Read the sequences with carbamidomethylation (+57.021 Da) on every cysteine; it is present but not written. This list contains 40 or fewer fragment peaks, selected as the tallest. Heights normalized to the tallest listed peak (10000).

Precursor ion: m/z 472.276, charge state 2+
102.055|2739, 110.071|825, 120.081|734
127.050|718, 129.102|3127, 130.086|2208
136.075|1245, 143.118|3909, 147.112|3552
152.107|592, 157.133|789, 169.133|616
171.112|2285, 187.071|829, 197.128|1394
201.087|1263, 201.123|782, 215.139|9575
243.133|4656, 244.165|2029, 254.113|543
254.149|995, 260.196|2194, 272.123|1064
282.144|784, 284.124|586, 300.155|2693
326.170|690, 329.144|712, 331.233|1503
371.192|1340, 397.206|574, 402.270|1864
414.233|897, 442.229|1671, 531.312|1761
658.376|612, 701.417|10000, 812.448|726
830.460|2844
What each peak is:
147.112: y1 +K
260.196: y2 +L
331.233: y3 +A
402.270: y4 +A
531.312: y5 +E
701.417: y7 +GI
830.460: y8 +E
243.133: b2 +LE
300.155: b3 +G
129.102: y1-H2O
130.086: y1-NH3
812.448: y8-H2O
282.144: b3-H2O
215.139: a2
143.118: int. GI-CO
171.112: int. GI
187.071: int. EG
201.087: int. EA
254.113: int. EAA-H2O
272.123: int. EAA
371.192: int. GIEA
102.055: immonium E
Rank 1: LEGIEAALK (near certain, 99%)
PTMs: none | Monoisotopic mass: 942.5386 Da | Matched intensity: 79% | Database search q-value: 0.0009

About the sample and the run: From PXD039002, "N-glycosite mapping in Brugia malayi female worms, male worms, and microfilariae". Organism(s): Brugia malayi. Sample conditions: material: microfilariae; time: microfilariae; treatment: PNGase F deglycosylation in 18O water; extract: total tryptic peptides (no enrichment). The proteins were cleaved with trypsin. Measured on Q Exactive (HCD).